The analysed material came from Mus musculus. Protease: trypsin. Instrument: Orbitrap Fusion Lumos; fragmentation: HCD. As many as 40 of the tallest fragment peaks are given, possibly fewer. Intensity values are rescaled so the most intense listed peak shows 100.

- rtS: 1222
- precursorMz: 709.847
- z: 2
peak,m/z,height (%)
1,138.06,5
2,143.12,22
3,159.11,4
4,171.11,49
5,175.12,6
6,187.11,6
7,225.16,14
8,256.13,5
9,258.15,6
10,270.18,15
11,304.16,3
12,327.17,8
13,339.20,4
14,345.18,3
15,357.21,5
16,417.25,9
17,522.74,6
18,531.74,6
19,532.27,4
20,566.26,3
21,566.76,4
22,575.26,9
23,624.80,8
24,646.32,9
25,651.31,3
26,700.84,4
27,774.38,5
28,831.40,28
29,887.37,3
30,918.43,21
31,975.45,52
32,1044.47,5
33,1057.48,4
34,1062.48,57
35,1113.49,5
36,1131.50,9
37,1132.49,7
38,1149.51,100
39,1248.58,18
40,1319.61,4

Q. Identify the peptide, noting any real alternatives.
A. VAVSSGSGQNDLER, confident, 99%

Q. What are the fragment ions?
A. 1149.51 [y11]; 1062.48 [y10]; 975.45 [y9]; 171.11 [b2]; 831.40 [y7]; 143.12 [a2]; 918.43 [y8]; 1248.58 [y12]; 270.18 [b3]; 575.26 [y11 2+]; 1131.50 [y11-H2O]; 417.25 [y3]; 646.32 [y5]; 624.80 [y12 2+]; 1132.49 [y11-NH3]; 187.11 [internal VS]; 531.74 [y10 2+]; 258.15 [internal AVS]; 522.74 [y10-H2O 2+]; 175.12 [y1]; 774.38 [y6]; 357.21 [b4]; 1044.47 [y10-H2O]; 532.27 [y4]; 339.20 [b4-H2O]; 159.11 [internal VS-CO]; 700.84 [precursor-H2O 2+]; 1319.61 [y13]; 566.76 [y11-H2O 2+ M+1]; 651.31 [y13-H2O 2+]; 566.26 [y11-H2O 2+]; 345.18 [internal AVSS]; 304.16 [y2]

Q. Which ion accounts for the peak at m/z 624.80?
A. The ion at m/z 624.80 is y12 2+, corresponding to the last 12 residues (VSSGSGQNDLER), charge 2+.

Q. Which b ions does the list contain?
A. b2, b3 and b4.